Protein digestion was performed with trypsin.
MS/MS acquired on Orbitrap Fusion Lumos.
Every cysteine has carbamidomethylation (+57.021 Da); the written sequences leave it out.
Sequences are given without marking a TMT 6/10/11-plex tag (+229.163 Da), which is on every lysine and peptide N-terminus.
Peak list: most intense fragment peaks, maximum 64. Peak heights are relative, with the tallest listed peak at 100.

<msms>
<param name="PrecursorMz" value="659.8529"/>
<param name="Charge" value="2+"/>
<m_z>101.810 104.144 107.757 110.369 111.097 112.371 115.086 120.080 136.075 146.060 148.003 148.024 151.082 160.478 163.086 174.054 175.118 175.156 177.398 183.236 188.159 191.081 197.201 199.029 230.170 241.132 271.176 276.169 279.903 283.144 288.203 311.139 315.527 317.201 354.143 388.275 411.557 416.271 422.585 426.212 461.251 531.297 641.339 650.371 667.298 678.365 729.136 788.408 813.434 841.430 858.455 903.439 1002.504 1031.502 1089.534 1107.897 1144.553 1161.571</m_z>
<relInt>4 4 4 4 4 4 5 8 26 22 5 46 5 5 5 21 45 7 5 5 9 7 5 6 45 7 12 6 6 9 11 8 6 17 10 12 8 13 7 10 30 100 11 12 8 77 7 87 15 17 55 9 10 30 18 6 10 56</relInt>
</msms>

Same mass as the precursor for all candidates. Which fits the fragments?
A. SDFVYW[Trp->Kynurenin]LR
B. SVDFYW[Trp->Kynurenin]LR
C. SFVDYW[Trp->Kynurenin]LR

SVDFYW[Trp->Kynurenin]LR, option B.

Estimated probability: 0.90
Ions assigned: b3 = 531.297, y5 = 788.408, b4 = 678.365, y1 = 175.118, cleaved tag = 230.170, b6 = 1031.502, y3-NH3 = 461.251, imm Y = 136.075, b1 = 317.201, b5 = 841.430, a5 = 813.434, b2 = 416.271, y2-NH3 = 271.176, a4 = 650.371, a2 = 388.275, y4 = 641.339, y2 = 288.203, y7 = 1002.504, internal-YW[Trp->Kynurenin] = 354.143, y6 = 903.439, internal-FY-CO = 283.144, internal-FY = 311.139, imm F = 120.080